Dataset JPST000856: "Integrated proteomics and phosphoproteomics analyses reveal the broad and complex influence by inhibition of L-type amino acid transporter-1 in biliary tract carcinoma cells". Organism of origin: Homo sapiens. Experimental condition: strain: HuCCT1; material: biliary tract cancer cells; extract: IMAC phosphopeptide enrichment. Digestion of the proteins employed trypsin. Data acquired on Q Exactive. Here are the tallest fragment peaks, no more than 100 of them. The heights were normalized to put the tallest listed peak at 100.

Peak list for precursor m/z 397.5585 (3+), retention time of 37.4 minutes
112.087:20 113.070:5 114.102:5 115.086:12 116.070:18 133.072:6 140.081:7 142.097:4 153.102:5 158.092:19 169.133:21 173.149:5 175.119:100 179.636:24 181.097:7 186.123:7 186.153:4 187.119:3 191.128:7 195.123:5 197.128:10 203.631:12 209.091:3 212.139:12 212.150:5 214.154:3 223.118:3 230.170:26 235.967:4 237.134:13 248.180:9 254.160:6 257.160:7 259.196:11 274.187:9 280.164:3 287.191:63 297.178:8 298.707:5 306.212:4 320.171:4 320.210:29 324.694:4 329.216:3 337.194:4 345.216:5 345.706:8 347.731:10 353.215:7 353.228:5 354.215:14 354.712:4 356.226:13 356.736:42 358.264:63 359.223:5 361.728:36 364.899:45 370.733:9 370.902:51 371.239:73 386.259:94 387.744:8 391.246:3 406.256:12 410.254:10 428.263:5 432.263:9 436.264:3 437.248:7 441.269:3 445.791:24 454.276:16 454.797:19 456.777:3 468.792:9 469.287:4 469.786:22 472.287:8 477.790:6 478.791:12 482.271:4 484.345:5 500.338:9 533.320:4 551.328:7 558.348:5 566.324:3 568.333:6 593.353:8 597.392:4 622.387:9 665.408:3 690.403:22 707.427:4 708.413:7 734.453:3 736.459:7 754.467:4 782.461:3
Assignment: [TMT6plex]-GVPRT[Phospho]PVR (very strong, 99%)
Modified residues: a TMT 6/10/11-plex tag on the N-terminus and phosphorylation on T5
Ions assigned: 175.119 y1; 386.259 b2; 371.239 y3; 358.264 a2; 287.191 b1; 364.899 parent-98(3+); 361.728 b5-98(2+); 320.210 b4(2+); 230.170 tag ion; 169.133 int. VP-28; 112.087 imm(R-17); 158.092 y1-17; 454.276 y4-98; 354.215 y3-17; 259.196 a1; 410.254 b6-98(2+); 197.128 int. VP; 274.187 y2; 622.387 b4-17; 186.123 y3(2+); 257.160 y2-17; 254.160 int. PR; 353.228 y3-18; 707.427 y6-98